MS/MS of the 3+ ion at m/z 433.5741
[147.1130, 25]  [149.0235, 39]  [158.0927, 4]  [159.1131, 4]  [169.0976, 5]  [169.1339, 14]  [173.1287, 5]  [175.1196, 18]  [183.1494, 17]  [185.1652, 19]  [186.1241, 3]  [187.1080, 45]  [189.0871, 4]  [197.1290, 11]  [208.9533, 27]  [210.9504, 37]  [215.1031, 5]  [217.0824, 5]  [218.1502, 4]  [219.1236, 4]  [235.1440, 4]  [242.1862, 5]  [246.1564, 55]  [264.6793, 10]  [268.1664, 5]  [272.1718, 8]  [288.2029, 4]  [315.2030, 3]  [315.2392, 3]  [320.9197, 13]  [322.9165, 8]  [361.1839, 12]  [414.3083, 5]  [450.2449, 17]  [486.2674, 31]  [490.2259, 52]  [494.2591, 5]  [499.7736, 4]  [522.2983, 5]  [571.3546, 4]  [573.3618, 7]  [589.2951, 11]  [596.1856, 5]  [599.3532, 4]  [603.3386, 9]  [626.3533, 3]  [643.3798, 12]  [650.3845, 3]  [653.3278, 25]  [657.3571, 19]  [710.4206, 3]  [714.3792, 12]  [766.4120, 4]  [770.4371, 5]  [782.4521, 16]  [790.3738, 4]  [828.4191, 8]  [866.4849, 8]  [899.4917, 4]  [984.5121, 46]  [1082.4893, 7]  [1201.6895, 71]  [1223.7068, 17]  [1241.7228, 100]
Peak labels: 158.0927 y1-17, 175.1196 y1, 242.1862 b2, 246.1564 y2, 361.1839 y3, 490.2259 y4, 589.2951 y5, 710.4206 b7, 790.3738 y7
Interpretation: LKPVANSVEDAR [very high]
Elemental formula: C55H95N17O19; Theoretical neutral mass: 1297.6990 Da; Explained intensity: 17%; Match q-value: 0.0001; Protein match: Raftlin (Rftn1, Q6A0D4); Location: 177-188; Protein's organism: Mus musculus; Measured neutral mass: 1297.700 Da; Residues the ladder does not order: L1-K2, P3-A5, N6-S7

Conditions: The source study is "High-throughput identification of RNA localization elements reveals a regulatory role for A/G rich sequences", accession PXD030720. Sample source (organism): Mus musculus. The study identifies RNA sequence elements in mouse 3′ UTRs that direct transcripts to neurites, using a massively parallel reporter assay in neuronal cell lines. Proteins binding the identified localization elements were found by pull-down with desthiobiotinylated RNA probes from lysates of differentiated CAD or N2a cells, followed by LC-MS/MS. Sample details: material: RNA pull-down eluate from differentiated neuronal cell lysate; extract: desthiobiotinylated RNA affinity purification. Enzyme used for proteolysis: trypsin. Which instrument? Q Exactive HF. Charge deconvolution was applied to those fragments whose charge was readable.